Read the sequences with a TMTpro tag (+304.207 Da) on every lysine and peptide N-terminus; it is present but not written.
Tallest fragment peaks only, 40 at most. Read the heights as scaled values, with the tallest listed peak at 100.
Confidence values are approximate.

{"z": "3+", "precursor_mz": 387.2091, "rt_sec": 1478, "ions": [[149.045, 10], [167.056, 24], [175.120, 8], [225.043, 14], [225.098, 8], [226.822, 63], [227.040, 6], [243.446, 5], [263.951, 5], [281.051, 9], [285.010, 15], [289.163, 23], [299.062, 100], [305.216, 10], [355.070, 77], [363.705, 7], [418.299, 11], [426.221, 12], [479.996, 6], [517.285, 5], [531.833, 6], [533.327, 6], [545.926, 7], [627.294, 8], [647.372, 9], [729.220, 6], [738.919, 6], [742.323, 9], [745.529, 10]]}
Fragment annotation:
175.120 y1
289.163 y3
426.221 y4
627.294 y6
742.323 y7
418.299 b1
533.327 b2
647.372 b3
305.216 tag ion
Call: IDNSHGGR 99%
PTMs: only the fixed ones | Monoisotopic mass: 1158.6066 Da | Intensity explained: 20% | Cleavages seen: 6 of 7 | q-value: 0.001

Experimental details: enzyme=trypsin. The experiment used Orbitrap Fusion Lumos as its mass spectrometer.